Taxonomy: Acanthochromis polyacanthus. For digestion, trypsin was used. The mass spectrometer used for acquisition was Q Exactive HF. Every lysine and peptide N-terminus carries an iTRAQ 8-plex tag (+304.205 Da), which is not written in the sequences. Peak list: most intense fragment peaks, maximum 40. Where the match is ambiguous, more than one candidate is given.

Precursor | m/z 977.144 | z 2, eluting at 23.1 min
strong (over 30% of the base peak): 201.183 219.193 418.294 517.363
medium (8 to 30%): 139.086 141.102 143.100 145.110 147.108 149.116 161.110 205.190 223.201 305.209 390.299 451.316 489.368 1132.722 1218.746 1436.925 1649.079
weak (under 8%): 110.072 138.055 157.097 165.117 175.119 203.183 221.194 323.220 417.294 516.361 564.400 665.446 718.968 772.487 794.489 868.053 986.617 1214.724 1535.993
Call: LVPLKETIK (confidence 99%)
Modifications: only the fixed ones; Matched intensity: 48%; Backbone bonds with an ion: 6 of 8; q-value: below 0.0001; Measured neutral mass: 1952.273 Da; Stretches of unproven order: P3-K5
Matched peaks:
| m/z | ion |
|---|---|
| 305.209 | intact tag |
| 390.299 | a1 |
| 418.294 | b1 |
| 451.316 | y1 |
| 489.368 | a2 |
| 517.363 | b2 |
| 564.400 | y2 |
| 665.446 | y3 |
| 718.968 | y7(2+) |
| 772.487 | PLKE internal |
| 794.489 | y4 |
| 986.617 | PLKETI internal |
| 1436.925 | y7 |
| 1535.993 | y8 |